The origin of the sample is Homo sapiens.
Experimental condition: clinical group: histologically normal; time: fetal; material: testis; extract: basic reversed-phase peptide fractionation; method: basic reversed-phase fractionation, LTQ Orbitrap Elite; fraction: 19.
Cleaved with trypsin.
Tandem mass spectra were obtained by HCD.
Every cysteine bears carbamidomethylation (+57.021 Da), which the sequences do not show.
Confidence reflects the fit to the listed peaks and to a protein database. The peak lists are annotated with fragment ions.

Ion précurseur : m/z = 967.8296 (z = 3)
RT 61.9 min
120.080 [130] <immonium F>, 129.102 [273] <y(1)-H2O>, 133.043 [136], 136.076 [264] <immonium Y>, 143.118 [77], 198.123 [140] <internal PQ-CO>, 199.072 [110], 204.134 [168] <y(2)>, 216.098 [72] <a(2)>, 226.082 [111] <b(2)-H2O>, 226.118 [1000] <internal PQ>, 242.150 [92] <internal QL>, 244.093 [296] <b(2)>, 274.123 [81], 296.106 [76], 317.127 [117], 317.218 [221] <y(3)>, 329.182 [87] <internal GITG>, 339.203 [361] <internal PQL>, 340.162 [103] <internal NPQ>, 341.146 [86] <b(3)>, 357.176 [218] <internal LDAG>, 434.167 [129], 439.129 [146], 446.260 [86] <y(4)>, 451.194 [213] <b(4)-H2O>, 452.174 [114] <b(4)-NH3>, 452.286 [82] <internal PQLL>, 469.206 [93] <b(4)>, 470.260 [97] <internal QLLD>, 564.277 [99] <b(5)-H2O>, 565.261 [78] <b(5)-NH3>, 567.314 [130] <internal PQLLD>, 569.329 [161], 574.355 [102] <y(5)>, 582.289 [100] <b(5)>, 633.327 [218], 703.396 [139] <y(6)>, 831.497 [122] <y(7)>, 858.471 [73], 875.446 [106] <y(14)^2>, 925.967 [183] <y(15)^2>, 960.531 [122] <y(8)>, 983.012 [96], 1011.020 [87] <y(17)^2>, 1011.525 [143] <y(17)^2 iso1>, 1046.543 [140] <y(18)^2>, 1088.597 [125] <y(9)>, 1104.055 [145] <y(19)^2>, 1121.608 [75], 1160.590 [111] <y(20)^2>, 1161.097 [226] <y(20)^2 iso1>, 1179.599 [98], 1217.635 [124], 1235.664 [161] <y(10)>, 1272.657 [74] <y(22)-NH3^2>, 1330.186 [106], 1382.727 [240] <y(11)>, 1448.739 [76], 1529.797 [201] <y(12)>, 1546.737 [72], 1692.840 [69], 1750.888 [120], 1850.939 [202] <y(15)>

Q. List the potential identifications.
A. ENPQLLDAGITGYFFFQEKEKELGK
Confidence: confident

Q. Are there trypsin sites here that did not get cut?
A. The peptide has 2, after K19 and K21.

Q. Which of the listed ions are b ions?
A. b2, b3, b4 and b5.